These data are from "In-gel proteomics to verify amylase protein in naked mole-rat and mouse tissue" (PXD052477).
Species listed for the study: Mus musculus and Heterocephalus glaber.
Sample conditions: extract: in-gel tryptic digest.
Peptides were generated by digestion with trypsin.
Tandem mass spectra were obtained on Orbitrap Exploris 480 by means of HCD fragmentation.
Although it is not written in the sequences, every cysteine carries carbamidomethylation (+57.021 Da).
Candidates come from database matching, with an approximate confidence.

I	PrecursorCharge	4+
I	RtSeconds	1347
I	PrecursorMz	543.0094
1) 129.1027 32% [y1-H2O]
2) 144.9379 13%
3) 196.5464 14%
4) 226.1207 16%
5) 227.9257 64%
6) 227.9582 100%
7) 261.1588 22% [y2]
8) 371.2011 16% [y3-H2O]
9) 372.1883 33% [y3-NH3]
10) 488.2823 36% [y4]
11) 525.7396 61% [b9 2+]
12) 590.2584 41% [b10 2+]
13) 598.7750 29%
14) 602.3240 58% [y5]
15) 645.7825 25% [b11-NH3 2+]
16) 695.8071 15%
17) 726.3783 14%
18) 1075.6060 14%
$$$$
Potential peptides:
#1 GRM[Oxidation]SMKEVDEQM[Oxidation]LNVQNK (45%)
#2 GRMSM[Oxidation]KEVDEQM[Oxidation]LNVQNK (45%)
These differ only in where the modification sits.